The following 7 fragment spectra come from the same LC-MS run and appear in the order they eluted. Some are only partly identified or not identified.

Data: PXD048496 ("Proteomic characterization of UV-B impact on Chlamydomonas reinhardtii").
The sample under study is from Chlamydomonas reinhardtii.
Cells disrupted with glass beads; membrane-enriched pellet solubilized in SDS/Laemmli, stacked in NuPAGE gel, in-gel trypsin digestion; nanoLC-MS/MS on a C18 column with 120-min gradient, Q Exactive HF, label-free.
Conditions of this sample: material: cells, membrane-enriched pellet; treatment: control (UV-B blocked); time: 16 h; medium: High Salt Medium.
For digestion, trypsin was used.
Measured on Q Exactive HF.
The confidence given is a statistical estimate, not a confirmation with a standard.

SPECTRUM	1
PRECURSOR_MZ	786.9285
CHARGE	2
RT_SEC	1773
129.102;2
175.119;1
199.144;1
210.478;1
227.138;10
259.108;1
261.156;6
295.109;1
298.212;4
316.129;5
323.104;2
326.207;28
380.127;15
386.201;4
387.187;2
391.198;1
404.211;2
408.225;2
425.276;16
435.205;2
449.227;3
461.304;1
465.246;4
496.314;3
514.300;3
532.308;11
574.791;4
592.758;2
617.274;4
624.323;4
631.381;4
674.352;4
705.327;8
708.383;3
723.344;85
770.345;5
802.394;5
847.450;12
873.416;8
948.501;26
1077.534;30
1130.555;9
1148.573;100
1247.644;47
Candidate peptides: {"(+27.99)-VVVVAETSEVKQEK": "high, 85%"}
What each peak is: y3 404.211, y4 532.308, y5 631.381, y7 847.450, y8 948.501, y9 1077.534, y10 1148.573, y10++ 574.791, y11 1247.644, y11++ 624.323, b2 227.138, b3 326.207, b4 425.276, b5 496.314, y1-H2O 129.102, y3-H2O 386.201, y3-NH3 387.187, y4-H2O 514.300, y10-H2O 1130.555, b7-H2O 708.383, a2 199.144, a3 298.212

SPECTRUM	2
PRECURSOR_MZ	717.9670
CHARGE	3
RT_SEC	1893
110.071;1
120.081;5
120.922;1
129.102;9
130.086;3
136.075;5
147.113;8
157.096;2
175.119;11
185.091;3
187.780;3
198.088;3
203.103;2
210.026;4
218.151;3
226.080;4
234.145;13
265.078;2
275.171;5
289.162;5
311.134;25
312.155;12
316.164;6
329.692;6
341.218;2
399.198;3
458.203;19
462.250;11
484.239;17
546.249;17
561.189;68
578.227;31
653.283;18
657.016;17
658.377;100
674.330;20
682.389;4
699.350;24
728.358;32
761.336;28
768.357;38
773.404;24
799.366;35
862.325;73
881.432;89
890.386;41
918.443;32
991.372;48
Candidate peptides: {"C(+39.99)TC(+57.02)RPGFENNC(+57.02)DPVDISK": "low, 40%"}
What each peak is: y1 147.113, y2 234.145, y4 462.250, y6 658.377, y6++ 329.692, y7 773.404, b4 561.189, b7 862.325, b8 991.372, y1-H2O 129.102, y1-NH3 130.086, int. DPV 312.155, imm F 120.081

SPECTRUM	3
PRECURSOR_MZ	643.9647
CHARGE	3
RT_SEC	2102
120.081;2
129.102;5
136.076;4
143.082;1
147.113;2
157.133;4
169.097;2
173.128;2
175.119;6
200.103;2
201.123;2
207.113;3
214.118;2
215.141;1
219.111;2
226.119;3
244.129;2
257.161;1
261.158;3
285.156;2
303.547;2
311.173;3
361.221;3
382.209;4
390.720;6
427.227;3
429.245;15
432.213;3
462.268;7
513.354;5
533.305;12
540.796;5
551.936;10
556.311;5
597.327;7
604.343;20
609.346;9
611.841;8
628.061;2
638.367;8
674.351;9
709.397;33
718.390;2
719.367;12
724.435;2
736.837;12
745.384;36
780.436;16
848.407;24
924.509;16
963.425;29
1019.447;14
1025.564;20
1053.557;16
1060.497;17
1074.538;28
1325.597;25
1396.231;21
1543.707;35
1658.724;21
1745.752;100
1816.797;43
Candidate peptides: unidentified

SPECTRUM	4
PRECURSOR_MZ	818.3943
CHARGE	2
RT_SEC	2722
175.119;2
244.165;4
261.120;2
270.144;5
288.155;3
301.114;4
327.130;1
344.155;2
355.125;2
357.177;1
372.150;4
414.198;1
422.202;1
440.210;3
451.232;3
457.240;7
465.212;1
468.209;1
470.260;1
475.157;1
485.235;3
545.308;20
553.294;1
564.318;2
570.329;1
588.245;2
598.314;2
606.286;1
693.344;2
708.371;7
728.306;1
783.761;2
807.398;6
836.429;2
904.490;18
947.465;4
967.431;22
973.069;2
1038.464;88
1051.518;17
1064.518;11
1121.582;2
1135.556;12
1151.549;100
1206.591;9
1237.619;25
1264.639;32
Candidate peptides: {"AN(+0.98)GQIIAC(+57.02)NEIFER": "very high, 99%"}
What each peak is: y1 175.119, y3 451.232, y4 564.318, y6 807.398, y7 967.431, y8 1038.464, y9 1151.549, y10 1264.639, b4 372.150, b5 485.235, b6 598.314, b4-NH3 355.125, b5-NH3 468.209, a4 344.155, a5 457.240, int. N(+0.98)GQ 301.114, int. NEI 357.177, int. N(+0.98)GQI 414.198, int. AC(+57.02)NE 475.157

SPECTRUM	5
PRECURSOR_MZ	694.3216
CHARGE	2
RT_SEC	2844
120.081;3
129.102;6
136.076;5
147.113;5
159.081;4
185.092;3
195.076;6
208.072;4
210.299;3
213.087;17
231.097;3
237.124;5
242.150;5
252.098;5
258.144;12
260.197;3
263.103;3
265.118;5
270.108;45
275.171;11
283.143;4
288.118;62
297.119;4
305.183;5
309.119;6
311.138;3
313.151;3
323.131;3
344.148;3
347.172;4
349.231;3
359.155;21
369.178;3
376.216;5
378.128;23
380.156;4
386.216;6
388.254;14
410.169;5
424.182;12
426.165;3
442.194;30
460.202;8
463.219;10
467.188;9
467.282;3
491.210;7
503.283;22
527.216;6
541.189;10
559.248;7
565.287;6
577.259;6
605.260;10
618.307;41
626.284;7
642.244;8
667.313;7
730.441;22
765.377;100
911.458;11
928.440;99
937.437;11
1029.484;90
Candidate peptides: {"(+27.99)-TTGATYFDDLQK": "high, 90%"}
What each peak is: y1 147.113, y2 275.171, y3 388.254, y4 503.283, y5 618.307, y6 765.377, y7 928.440, y8 1029.484, b2 231.097, b3 288.118, b4 359.155, b5 460.202, y1-H2O 129.102, y2-NH3 258.144, b2-H2O 213.087, b3-H2O 270.108, b5-H2O 442.194, b6-H2O 605.260, int. TY-CO 237.124, int. LQ 242.150, int. FD 263.103, int. TY 265.118, int. YF-CO 283.143, int. YF 311.138, int. FDD 378.128, int. YFD 426.165, int. FDDL 491.210, int. TYFD 527.216, int. YFDD 541.189, imm F 120.081, imm Y 136.076

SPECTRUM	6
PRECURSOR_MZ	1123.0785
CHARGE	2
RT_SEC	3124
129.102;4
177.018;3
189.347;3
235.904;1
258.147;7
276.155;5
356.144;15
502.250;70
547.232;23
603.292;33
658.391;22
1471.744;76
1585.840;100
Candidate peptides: {"VGSSTDLIVQHIEYVTPEEK picked at isotope +1": "high, 90%"}
What each peak is: y2 276.155, y4 502.250, y5 603.292, y12 1471.744, b6 547.232, y2-H2O 258.147, a2 129.102, int. PEE 356.144

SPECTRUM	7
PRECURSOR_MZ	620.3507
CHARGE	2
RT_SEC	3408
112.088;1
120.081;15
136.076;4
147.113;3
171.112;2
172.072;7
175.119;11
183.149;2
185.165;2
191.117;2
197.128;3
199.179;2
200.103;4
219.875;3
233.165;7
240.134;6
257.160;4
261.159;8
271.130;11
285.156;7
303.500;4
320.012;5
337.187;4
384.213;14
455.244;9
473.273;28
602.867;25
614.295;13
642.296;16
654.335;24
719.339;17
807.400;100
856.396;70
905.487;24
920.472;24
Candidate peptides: {"(+27.99)-ELLAAQLPAASK": "moderate, 75%"}
What each peak is: y1 147.113, y5 473.273, b2 271.130, b3 384.213